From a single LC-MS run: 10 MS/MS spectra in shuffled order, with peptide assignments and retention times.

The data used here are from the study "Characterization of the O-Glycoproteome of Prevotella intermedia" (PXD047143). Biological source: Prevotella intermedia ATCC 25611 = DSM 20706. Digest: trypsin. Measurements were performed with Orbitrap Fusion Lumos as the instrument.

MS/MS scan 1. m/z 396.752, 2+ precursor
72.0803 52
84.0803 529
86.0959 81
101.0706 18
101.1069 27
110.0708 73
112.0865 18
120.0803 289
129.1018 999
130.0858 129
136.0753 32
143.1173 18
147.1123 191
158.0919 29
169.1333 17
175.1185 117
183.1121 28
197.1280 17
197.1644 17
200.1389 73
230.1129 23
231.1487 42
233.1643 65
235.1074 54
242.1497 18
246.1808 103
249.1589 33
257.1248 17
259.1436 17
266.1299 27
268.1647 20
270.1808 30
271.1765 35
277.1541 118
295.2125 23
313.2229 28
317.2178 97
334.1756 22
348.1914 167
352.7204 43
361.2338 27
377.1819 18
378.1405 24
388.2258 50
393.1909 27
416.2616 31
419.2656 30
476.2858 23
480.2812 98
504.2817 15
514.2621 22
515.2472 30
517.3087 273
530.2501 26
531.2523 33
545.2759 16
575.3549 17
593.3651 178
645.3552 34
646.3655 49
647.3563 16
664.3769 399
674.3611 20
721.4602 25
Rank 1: AKLYAVK
Posterior probability: 99%
Identified fragments: 147.1123 = y1 | 246.1808 = y2 | 317.2178 = y3 | 480.2812 = y4 | 593.3651 = y5 | 721.4602 = y6 | 361.2338 = y6++ | 200.1389 = b2 | 313.2229 = b3 | 476.2858 = b4 | 129.1018 = y1-H2O | 130.0858 = y1-NH3 | 352.7204 = y6-NH3++ | 183.1121 = b2-NH3 | 295.2125 = b3-H2O | 334.1756 = internal YAV | 348.1914 = internal LYA | 72.0803 = V immonium | 84.0803 = K-NH3 immonium | 86.0959 = L/I immonium | 101.1069 = K immonium | 136.0753 = Y immonium
Retention time: 21.7 min

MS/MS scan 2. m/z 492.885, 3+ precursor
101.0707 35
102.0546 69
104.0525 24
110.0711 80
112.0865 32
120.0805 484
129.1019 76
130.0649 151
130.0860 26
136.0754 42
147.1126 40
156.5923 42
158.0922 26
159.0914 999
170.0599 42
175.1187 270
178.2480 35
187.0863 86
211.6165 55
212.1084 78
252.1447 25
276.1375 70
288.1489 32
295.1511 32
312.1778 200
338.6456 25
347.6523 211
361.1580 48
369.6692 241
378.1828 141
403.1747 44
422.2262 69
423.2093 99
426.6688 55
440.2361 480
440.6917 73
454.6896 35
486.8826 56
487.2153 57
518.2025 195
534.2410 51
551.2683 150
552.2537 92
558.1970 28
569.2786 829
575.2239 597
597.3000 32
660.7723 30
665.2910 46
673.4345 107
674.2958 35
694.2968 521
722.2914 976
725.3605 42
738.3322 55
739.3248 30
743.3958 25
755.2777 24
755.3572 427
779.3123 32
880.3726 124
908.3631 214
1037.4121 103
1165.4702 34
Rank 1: MRDDGFWEQHR
Posterior probability: 98%
Identified fragments: 175.1187 = y1 | 312.1778 = y2 | 156.5923 = y2++ | 440.2361 = y3 | 569.2786 = y4 | 755.3572 = y5 | 378.1828 = y5++ | 288.1489 = b2 | 403.1747 = b3 | 518.2025 = b4 | 575.2239 = b5 | 722.2914 = b6 | 908.3631 = b7 | 454.6896 = b7++ | 1037.4121 = b8 | 1165.4702 = b9 | 158.0922 = y1-NH3 | 295.1511 = y2-NH3 | 422.2262 = y3-H2O | 423.2093 = y3-NH3 | 212.1084 = y3-NH3++ | 551.2683 = y4-H2O | 552.2537 = y4-NH3 | 276.1375 = y4-H2O++ | 738.3322 = y5-NH3 | 369.6692 = y5-NH3++ | 558.1970 = b5-NH3 | 694.2968 = a6 | 880.3726 = a7 | 486.8826 = precursor-H2O+++ | 487.2153 = precursor-NH3+++ | 101.0707 = Q immonium | 102.0546 = E immonium | 104.0525 = M immonium | 110.0711 = H immonium | 112.0865 = R-NH3 immonium | 120.0805 = F immonium | 159.0914 = W immonium
Retention time: 26.4 min

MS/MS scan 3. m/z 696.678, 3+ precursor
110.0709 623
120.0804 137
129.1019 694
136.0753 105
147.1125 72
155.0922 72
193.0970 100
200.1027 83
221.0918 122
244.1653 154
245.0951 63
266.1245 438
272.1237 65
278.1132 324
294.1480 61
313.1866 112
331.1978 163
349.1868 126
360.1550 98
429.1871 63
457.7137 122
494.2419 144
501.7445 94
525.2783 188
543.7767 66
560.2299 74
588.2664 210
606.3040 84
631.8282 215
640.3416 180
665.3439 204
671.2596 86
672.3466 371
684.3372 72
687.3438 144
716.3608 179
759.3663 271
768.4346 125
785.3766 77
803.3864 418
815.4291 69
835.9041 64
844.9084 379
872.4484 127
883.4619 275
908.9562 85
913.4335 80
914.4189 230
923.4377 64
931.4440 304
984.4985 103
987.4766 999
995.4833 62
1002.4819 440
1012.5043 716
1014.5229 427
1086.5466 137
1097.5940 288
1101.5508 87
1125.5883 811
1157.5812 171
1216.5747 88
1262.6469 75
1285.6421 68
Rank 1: DGVKPFDLDVAQMFGHSPK
Posterior probability: 99%
Identified fragments: 147.1125 = y1 | 244.1653 = y2 | 331.1978 = y3 | 525.2783 = y5 | 672.3466 = y6 | 803.3864 = y7 | 931.4440 = y8 | 1002.4819 = y9 | 501.7445 = y9++ | 1101.5508 = y10 | 1216.5747 = y11 | 844.9084 = y15++ | 908.9562 = y16++ | 606.3040 = y16+++ | 272.1237 = b3 | 759.3663 = b7 | 872.4484 = b8 | 987.4766 = b9 | 494.2419 = b9++ | 1086.5466 = b10 | 543.7767 = b10++ | 1157.5812 = b11 | 1285.6421 = b12 | 129.1019 = y1-H2O | 313.1866 = y3-H2O | 785.3766 = y7-H2O | 913.4335 = y8-H2O | 914.4189 = y8-NH3 | 457.7137 = y8-NH3++ | 835.9041 = y15-H2O++ | 200.1027 = internal AQ | 360.1550 = internal PFD | 429.1871 = internal FGHS | 588.2664 = internal PFDLD | 110.0709 = H immonium | 120.0804 = F immonium
Retention time: 46.9 min

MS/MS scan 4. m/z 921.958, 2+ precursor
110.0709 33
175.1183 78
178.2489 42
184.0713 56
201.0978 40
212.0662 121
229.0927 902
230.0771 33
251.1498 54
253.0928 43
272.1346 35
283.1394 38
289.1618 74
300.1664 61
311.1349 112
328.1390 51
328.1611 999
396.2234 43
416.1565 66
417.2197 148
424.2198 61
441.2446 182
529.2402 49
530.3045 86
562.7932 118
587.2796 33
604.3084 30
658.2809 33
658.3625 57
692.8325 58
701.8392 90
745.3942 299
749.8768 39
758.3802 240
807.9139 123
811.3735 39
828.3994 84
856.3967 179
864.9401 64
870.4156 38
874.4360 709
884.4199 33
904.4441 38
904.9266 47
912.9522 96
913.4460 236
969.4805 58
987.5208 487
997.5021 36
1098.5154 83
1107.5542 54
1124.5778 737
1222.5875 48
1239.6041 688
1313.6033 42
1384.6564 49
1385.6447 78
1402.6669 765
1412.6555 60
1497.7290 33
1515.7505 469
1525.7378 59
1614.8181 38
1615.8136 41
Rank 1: NNVLYDHIESQIQNR
Posterior probability: 99%
Identified fragments: 175.1183 = y1 | 289.1618 = y2 | 417.2197 = y3 | 530.3045 = y4 | 658.3625 = y5 | 745.3942 = y6 | 874.4360 = y7 | 987.5208 = y8 | 1124.5778 = y9 | 562.7932 = y9++ | 1239.6041 = y10 | 1402.6669 = y11 | 701.8392 = y11++ | 1515.7505 = y12 | 758.3802 = y12++ | 1614.8181 = y13 | 807.9139 = y13++ | 864.9401 = y14++ | 229.0927 = b2 | 328.1611 = b3 | 441.2446 = b4 | 604.3084 = b5 | 856.3967 = b7 | 969.4805 = b8 | 1098.5154 = b9 | 1313.6033 = b11 | 272.1346 = y2-NH3 | 1107.5542 = y9-NH3 | 1222.5875 = y10-NH3 | 1384.6564 = y11-H2O | 1385.6447 = y11-NH3 | 692.8325 = y11-H2O++ | 1497.7290 = y12-H2O | 212.0662 = b2-NH3 | 311.1349 = b3-NH3 | 424.2198 = b4-NH3 | 587.2796 = b5-NH3 | 201.0978 = a2 | 300.1664 = a3 | 828.3994 = a7 | 912.9522 = precursor-H2O++ | 913.4460 = precursor-NH3++ | 251.1498 = internal HI | 253.0928 = internal DH | 416.1565 = internal YDH | 529.2402 = internal LYDH | 110.0709 = H immonium | 1615.8136 = y13 M+1
Retention time: 36.7 min

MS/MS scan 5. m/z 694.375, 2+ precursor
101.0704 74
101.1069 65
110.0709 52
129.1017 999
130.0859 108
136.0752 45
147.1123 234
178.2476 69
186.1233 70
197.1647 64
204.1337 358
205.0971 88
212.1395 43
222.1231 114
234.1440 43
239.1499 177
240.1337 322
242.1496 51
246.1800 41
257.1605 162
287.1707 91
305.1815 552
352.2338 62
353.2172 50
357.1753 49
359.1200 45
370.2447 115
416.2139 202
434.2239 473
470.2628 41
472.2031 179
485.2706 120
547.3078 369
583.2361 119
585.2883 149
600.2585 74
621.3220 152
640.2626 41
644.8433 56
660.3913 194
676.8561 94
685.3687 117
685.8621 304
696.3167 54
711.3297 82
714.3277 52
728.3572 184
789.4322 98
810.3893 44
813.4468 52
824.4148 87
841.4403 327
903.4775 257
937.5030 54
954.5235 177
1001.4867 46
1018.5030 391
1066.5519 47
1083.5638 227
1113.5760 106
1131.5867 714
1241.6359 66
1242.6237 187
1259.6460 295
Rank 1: KQLDNEIIETGK
Posterior probability: 99%
Identified fragments: 147.1123 = y1 | 204.1337 = y2 | 305.1815 = y3 | 434.2239 = y4 | 547.3078 = y5 | 660.3913 = y6 | 789.4322 = y7 | 903.4775 = y8 | 1018.5030 = y9 | 1131.5867 = y10 | 1259.6460 = y11 | 257.1605 = b2 | 370.2447 = b3 | 485.2706 = b4 | 728.3572 = b6 | 841.4403 = b7 | 954.5235 = b8 | 1083.5638 = b9 | 1241.6359 = b11 | 621.3220 = b11++ | 129.1017 = y1-H2O | 130.0859 = y1-NH3 | 186.1233 = y2-H2O | 287.1707 = y3-H2O | 416.2139 = y4-H2O | 1113.5760 = y10-H2O | 1242.6237 = y11-NH3 | 239.1499 = b2-H2O | 240.1337 = b2-NH3 | 352.2338 = b3-H2O | 353.2172 = b3-NH3 | 711.3297 = b6-NH3 | 824.4148 = b7-NH3 | 937.5030 = b8-NH3 | 101.1069 = a1 | 813.4468 = a7 | 685.3687 = precursor-H2O++ | 685.8621 = precursor-NH3++ | 242.1496 = internal QL | 357.1753 = internal QLD | 359.1200 = internal DNE | 470.2628 = internal NEII | 472.2031 = internal LDNE | 101.0704 = Q immonium
Retention time: 26.6 min

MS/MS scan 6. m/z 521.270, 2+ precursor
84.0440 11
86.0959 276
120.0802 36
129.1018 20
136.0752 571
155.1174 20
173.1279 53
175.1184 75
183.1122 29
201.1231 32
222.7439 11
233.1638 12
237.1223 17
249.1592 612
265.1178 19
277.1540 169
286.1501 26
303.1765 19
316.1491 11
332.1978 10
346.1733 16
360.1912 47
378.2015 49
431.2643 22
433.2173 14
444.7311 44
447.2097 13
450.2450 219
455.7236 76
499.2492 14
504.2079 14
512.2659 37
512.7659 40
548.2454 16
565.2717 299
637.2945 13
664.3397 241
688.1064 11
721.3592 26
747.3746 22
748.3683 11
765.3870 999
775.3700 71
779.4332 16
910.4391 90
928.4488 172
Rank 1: LYTVDFQR
Posterior probability: 99%
Identified fragments: 175.1184 = y1 | 303.1765 = y2 | 450.2450 = y3 | 565.2717 = y4 | 664.3397 = y5 | 765.3870 = y6 | 928.4488 = y7 | 277.1540 = b2 | 378.2015 = b3 | 286.1501 = y2-NH3 | 433.2173 = y3-NH3 | 548.2454 = y4-NH3 | 747.3746 = y6-H2O | 910.4391 = y7-H2O | 455.7236 = y7-H2O++ | 360.1912 = b3-H2O | 721.3592 = b6-H2O | 249.1592 = a2 | 512.2659 = precursor-H2O++ | 173.1279 = internal TV-CO | 183.1122 = internal TV-H2O | 201.1231 = internal TV | 237.1223 = internal YT-CO | 265.1178 = internal YT | 316.1491 = internal TVD | 84.0440 = Q-NH3 immonium | 86.0959 = L/I immonium | 120.0802 = F immonium | 136.0752 = Y immonium | 512.7659 = precursor-H2O++ M+1
Retention time: 35.3 min

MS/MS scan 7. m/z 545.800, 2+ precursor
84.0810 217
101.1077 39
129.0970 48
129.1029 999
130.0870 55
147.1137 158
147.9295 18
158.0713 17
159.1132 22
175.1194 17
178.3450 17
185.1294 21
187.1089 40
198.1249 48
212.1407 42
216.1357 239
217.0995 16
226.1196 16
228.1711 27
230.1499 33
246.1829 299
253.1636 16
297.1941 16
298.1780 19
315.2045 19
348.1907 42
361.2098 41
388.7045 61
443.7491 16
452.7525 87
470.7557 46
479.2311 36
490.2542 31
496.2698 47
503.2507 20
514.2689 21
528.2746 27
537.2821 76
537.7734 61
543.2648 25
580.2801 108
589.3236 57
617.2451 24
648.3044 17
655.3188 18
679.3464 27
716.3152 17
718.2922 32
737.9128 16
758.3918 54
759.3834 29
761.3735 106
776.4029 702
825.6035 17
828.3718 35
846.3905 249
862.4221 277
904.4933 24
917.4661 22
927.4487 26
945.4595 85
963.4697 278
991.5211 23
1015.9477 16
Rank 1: VSKPVTMNSK
Posterior probability: 99%
Identified fragments: 147.1137 = y1 | 348.1907 = y3 | 479.2311 = y4 | 580.2801 = y5 | 679.3464 = y6 | 776.4029 = y7 | 388.7045 = y7++ | 904.4933 = y8 | 452.7525 = y8++ | 991.5211 = y9 | 496.2698 = y9++ | 187.1089 = b2 | 315.2045 = b3 | 129.1029 = y1-H2O | 130.0870 = y1-NH3 | 216.1357 = y2-H2O | 758.3918 = y7-H2O | 443.7491 = y8-H2O++ | 297.1941 = b3-H2O | 298.1780 = b3-NH3 | 159.1132 = a2 | 543.2648 = internal PVTMN | 84.0810 = K-NH3 immonium | 101.1077 = K immonium
Looks chimeric with: KTTGDVEDVK (2+, m/z 546.28): 230.1499 = b2 | 246.1829 = y2 | 361.2098 = y3 | 490.2542 = y4 | 503.2507 = b5 | 589.3236 = y5 | 761.3735 = y7 | 846.3905 = b8 | 862.4221 = y8 | 945.4595 = b9 | 963.4697 = y9
Retention time: 18.9 min

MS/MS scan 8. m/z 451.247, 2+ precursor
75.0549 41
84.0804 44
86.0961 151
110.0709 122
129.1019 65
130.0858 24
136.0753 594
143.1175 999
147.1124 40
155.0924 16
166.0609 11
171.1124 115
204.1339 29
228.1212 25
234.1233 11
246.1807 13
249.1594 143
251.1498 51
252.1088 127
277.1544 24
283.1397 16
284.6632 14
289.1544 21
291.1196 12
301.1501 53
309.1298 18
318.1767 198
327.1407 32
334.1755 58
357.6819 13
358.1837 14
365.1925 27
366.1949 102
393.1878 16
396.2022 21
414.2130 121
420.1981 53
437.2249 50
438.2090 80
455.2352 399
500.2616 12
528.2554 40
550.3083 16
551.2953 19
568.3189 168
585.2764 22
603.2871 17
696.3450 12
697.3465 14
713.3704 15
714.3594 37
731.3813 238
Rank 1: GIYIHNGK
Posterior probability: 99%
Identified fragments: 147.1124 = y1 | 204.1339 = y2 | 318.1767 = y3 | 455.2352 = y4 | 228.1212 = y4++ | 568.3189 = y5 | 284.6632 = y5++ | 731.3813 = y6 | 366.1949 = y6++ | 171.1124 = b2 | 334.1755 = b3 | 129.1019 = y1-H2O | 130.0858 = y1-NH3 | 301.1501 = y3-NH3 | 437.2249 = y4-H2O | 438.2090 = y4-NH3 | 551.2953 = y5-NH3 | 714.3594 = y6-NH3 | 357.6819 = y6-NH3++ | 143.1175 = a2 | 249.1594 = internal IY-CO | 251.1498 = internal IH | 252.1088 = internal HN | 277.1544 = internal IY | 309.1298 = internal HNG | 365.1925 = internal IHN | 414.2130 = internal YIH | 528.2554 = internal YIHN | 84.0804 = K-NH3 immonium | 86.0961 = L/I immonium | 110.0709 = H immonium | 136.0753 = Y immonium
Retention time: 20.9 min

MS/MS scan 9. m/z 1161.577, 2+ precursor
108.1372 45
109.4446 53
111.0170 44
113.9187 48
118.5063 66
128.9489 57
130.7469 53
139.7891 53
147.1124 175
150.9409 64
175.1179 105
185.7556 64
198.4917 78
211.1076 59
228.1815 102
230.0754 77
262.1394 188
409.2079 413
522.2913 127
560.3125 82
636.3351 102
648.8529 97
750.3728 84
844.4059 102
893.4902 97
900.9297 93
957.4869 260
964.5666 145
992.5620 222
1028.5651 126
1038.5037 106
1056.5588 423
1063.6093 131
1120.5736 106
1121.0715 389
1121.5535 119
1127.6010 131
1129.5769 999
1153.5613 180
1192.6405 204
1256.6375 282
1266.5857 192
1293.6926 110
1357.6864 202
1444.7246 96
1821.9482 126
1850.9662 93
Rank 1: RVGM[Oxidation]AQNALVAETSQNNIFDK
Posterior probability: 99%
Identified fragments: 147.1124 = y1 | 262.1394 = y2 | 409.2079 = y3 | 522.2913 = y4 | 636.3351 = y5 | 750.3728 = y6 | 1266.5857 = y11 | 844.4059 = b8 | 957.4869 = b9 | 1056.5588 = b10 | 1127.6010 = b11 | 1256.6375 = b12 | 1357.6864 = b13 | 1444.7246 = b14 | 900.9297 = b17++ | 893.4902 = b9-CH4SO | 992.5620 = b10-CH4SO | 1192.6405 = b12-CH4SO | 1293.6926 = b13-CH4SO | 228.1815 = a2 | 1028.5651 = a10 | 1129.5769 = precursor-CH4SO++
Retention time: 35.8 min

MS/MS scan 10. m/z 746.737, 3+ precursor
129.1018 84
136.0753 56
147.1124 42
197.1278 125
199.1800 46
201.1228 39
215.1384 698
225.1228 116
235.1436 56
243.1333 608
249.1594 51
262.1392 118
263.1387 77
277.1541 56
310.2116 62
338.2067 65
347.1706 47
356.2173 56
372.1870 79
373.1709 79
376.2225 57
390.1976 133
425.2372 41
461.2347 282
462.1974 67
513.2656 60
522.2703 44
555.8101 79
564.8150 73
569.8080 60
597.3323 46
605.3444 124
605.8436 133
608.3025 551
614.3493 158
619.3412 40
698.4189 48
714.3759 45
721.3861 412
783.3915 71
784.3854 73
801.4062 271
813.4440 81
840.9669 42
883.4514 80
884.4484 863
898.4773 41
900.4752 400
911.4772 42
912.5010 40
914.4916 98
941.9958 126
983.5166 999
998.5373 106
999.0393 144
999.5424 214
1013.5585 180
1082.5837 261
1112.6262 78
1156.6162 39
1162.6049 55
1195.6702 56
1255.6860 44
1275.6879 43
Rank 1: ELISDKDKNLVVYIFAQDK
Posterior probability: 99%
Identified fragments: 147.1124 = y1 | 262.1392 = y2 | 390.1976 = y3 | 461.2347 = y4 | 608.3025 = y5 | 721.3861 = y6 | 884.4484 = y7 | 983.5166 = y8 | 1082.5837 = y9 | 1195.6702 = y10 | 840.9669 = y14++ | 898.4773 = y15++ | 941.9958 = y16++ | 998.5373 = y17++ | 243.1333 = b2 | 356.2173 = b3 | 522.2703 = b9++ | 1156.6162 = b10 | 1255.6860 = b11 | 129.1018 = y1-H2O | 372.1870 = y3-H2O | 373.1709 = y3-NH3 | 225.1228 = b2-H2O | 338.2067 = b3-H2O | 425.2372 = b4-H2O | 783.3915 = b7-H2O | 911.4772 = b8-H2O | 513.2656 = b9-H2O++ | 569.8080 = b10-H2O++ | 619.3412 = b11-H2O++ | 215.1384 = a2 | 201.1228 = internal IS | 235.1436 = internal VY-CO | 249.1594 = internal YI-CO | 263.1387 = internal VY | 277.1541 = internal YI | 347.1706 = internal FAQ | 376.2225 = internal VYI | 462.1974 = internal FAQD | 136.0753 = Y immonium | 999.0393 = y17++ M+1 | 999.5424 = y17++ M+2
Retention time: 46.4 min